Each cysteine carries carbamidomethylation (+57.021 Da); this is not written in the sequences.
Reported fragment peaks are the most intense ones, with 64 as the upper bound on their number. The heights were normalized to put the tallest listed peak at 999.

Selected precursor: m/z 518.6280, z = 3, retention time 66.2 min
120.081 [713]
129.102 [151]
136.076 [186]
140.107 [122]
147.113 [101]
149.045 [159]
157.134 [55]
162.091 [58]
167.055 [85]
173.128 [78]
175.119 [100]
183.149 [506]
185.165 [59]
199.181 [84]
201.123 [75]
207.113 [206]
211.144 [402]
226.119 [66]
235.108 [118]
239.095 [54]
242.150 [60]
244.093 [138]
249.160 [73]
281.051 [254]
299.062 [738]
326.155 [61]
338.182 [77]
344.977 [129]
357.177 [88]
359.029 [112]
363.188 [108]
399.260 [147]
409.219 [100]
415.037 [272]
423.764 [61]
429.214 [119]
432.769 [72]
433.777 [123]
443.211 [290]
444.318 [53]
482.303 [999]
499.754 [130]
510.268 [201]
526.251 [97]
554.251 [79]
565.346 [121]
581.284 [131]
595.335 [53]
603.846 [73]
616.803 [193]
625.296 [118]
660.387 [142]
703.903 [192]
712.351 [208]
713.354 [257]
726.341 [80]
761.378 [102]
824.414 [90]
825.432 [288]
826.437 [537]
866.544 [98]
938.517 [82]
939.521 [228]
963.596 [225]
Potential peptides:
1. FSLQDPPNKKPK(+56.03)V, 0.85
2. anything else, 0.15
Formula: C72H116N18O20
Theoretical neutral mass: 1552.8613 Da
Backbone bonds with an ion: 6 of 12
Source protein: UDP-glucose 6-dehydrogenase (UGDH, O60701)
Precursor neutral mass: 1552.862 Da
What each peak is: 120.081 -> imm. F | 207.113 -> a2+ | 235.108 -> b2+ | 357.177 -> internal-LQD | 399.260 -> y3+ | 433.777 -> y7++ | 482.303 -> y8++ | 565.346 -> internal-PPNKK | 595.335 -> y10-NH3++ | 603.846 -> y10++ | 660.387 -> y11++ | 703.903 -> y12++ | 866.544 -> y7+ | 963.596 -> y8+

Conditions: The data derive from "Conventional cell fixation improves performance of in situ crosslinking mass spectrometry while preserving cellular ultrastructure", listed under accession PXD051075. Species listed for the study: Escherichia coli and Homo sapiens. The peptides result from digestion with trypsin. Fragment spectra were generated by HCD and measured on Orbitrap Eclipse.